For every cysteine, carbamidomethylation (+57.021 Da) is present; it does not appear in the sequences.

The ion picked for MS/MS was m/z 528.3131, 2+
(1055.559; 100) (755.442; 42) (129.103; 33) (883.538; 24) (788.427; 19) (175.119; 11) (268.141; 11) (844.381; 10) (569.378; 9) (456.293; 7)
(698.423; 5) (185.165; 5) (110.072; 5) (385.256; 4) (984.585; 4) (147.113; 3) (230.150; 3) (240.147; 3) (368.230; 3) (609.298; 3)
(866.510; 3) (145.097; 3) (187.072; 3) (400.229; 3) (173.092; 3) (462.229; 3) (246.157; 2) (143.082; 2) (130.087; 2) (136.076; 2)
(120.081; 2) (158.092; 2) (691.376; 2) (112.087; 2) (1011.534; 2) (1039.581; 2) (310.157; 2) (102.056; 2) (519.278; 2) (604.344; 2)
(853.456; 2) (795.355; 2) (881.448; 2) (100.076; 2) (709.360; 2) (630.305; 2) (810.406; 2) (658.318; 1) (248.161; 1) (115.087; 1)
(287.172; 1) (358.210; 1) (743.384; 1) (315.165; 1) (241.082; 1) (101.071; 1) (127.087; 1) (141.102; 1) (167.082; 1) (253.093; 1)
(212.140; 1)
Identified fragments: 755.442 [y7]; 883.538 [y8]; 175.119 [y1]; 569.378 [y5]; 456.293 [y4]; 698.423 [y6]; 385.256 [y3]; 984.585 [y9]; 368.230 [y3-17]; 866.510 [y8-17]; 145.097 [a2]; 173.092 [b2]; 158.092 [y1-17]; 112.087 [Imm-R-17]; 102.056 [Imm-E]; 287.172 [internal TKG]; 358.210 [b4]; 315.165 [internal KGE]
Call: ATKGELAPLR (high)
Modifications: none; Elemental formula: C46H82N14O14; Theoretical neutral mass: 1054.6135 Da; Error: -1.7 ppm; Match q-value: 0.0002; Observed mass: 1054.612 Da; Residues whose order the peaks leave open: P8-L9

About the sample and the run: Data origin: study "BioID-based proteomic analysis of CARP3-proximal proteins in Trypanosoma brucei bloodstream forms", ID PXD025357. Organism: Trypanosoma brucei. The sample: material: cells; time: bloodstream form. Protein digestion was performed with trypsin. Tandem mass spectra were obtained on Q Exactive. Processing: isotope clusters collapsed and converted to charge 1; other peaks left as measured.